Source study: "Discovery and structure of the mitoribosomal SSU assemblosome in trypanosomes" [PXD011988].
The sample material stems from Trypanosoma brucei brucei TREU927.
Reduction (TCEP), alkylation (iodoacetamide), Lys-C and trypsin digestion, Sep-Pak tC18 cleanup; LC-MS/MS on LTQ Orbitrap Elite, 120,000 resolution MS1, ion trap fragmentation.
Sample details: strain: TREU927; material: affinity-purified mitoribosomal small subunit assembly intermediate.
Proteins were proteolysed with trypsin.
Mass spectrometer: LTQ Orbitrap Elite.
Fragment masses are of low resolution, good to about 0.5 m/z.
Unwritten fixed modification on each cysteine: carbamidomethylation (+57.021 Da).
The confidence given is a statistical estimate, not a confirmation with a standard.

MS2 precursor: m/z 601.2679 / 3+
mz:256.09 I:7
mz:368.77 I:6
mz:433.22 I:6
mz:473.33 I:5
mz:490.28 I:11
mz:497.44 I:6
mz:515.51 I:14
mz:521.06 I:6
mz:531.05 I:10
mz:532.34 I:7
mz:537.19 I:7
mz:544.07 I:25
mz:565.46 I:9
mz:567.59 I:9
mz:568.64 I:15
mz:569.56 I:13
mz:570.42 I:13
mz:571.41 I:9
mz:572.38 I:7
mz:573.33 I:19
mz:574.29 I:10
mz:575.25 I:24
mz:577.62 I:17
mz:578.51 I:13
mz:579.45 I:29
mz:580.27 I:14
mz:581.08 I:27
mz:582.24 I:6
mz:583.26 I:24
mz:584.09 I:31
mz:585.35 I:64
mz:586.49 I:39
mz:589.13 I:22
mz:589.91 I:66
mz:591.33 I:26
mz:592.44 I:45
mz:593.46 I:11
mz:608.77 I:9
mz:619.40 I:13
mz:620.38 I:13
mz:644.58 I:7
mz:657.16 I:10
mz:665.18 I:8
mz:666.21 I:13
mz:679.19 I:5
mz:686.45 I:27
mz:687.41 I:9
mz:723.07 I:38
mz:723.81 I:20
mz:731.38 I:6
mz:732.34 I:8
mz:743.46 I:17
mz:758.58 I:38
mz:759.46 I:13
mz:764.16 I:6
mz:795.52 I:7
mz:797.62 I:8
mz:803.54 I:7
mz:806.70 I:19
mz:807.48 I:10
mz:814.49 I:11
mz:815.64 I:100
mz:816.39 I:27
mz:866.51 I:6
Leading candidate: unassigned